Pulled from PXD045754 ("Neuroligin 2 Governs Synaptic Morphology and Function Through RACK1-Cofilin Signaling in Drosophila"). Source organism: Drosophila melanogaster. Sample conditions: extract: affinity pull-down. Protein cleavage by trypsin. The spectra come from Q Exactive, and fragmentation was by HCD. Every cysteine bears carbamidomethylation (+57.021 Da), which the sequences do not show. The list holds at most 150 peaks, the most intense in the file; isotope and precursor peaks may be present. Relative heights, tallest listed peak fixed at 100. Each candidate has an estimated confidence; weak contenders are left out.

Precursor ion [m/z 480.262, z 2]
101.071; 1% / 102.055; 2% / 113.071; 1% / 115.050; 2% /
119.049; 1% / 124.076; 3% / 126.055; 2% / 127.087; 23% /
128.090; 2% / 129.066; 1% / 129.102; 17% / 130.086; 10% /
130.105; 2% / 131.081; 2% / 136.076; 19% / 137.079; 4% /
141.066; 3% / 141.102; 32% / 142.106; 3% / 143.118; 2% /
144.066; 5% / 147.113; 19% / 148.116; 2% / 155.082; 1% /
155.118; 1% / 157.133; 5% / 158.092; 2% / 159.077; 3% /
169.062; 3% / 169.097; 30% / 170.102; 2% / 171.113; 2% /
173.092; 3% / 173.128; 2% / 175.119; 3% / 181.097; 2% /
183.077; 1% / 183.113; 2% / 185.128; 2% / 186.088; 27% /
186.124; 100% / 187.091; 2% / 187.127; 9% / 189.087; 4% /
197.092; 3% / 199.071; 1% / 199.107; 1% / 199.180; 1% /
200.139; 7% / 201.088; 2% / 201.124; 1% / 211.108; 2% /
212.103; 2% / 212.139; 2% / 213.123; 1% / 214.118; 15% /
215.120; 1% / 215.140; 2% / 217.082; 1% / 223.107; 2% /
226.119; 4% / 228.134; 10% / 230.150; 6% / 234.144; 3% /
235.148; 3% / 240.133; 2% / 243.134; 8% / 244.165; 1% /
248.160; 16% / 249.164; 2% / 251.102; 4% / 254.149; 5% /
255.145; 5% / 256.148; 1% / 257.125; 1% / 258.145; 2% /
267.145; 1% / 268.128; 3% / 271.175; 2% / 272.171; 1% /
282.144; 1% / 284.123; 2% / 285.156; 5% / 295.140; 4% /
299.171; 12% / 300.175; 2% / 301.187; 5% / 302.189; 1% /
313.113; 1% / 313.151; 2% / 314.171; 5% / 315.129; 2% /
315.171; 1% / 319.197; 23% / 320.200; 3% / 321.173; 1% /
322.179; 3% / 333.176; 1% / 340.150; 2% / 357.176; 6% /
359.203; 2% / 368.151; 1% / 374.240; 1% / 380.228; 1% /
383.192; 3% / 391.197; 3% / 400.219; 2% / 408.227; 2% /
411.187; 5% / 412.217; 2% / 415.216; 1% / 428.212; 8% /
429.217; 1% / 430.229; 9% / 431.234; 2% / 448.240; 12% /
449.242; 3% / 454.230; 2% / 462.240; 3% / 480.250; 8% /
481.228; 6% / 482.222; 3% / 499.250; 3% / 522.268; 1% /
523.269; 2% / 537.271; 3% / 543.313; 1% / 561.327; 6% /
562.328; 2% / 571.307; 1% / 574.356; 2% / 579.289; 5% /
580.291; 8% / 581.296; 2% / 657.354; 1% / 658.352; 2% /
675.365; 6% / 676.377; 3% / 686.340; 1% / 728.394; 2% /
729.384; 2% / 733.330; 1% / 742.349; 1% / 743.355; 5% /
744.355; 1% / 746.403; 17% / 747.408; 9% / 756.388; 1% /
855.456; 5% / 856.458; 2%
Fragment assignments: a2 (186.124), internal AN (186.088), y3 (319.197), y1 (147.113), y1-H2O (129.102), y7 (746.403), y2 (248.160), b2 (214.118), internal ANL (299.171), y4 (448.240), y1-NH3 (130.086), internal NL (228.134), y7 isotope (747.408), a2 isotope (187.127), y4-H2O (430.229), internal ANLE (428.212), internal LE (243.134), internal NL-CO (200.139), y5 (561.327), y6 (675.365), y2-H2O (230.150), internal NLE (357.176), y3-H2O (301.187), internal LEA (314.171), b3 (285.156), y3 isotope (320.200), internal AT (173.092), y4 isotope (449.242), b2-NH3 (197.092), b3-NH3 (268.128), y7-H2O (728.394), internal AN-CO (158.092), imm. E (102.055), internal AN isotope (187.091), internal VA-CO (143.118), y1-H2O isotope (130.105), internal LE-CO (215.140), y4-H2O isotope (431.234), internal ANL isotope (300.175), internal EA (201.088), y1 isotope (148.116), y7-NH3 (729.384), y2 isotope (249.164), internal VA (171.113), y5 isotope (562.328), internal ANLE isotope (429.217), y5-H2O (543.313), internal EA-H2O (183.077), b2 isotope (215.120), internal LEA isotope (315.171), internal LEAT (415.216), y3-H2O isotope (302.189), internal AT-H2O (155.082), y6-H2O (657.354), b3-H2O (267.145)
Sequence: NVANLEATK
ID confidence: 99%
Modifications: none
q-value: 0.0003
Order taken from the database: N1-V2